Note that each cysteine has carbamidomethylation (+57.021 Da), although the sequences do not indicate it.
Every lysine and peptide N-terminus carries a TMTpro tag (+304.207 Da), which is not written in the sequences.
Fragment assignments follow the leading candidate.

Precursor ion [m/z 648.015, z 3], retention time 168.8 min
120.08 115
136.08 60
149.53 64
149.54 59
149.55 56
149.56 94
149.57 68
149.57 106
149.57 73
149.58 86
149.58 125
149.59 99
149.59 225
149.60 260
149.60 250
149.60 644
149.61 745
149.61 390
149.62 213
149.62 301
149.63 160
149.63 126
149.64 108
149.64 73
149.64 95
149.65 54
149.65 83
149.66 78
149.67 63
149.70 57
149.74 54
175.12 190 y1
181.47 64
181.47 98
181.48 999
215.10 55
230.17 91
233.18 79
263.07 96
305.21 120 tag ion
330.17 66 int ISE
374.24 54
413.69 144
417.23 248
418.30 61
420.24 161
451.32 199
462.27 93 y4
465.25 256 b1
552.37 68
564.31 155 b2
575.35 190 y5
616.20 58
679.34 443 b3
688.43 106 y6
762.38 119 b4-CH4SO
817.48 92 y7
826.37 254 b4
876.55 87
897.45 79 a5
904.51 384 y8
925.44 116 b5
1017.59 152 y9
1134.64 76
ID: CVDM[Oxidation]VISELISTVR (confidence 0.99)
Modified residues: oxidation on M4 | Formula: C76[13C]7H145N19[15N]2O27S2 | Monoisotopic mass: 1941.0236 Da | Matched intensity: 27% | Backbone bonds with an ion: 11 of 13 | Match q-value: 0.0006 | Measured neutral mass: 1941.023 Da | Order not shown by the fragments: S11-V13

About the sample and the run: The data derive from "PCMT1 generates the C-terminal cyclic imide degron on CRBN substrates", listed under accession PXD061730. Organisms in this study: Homo sapiens and Mus musculus. Sample conditions: run type: fraction series; material: hippocampus; tmt channels: wild type and Crbn knockout mice (4 each); fraction: 4. The digest was prepared with trypsin. Measured on Orbitrap Eclipse (HCD).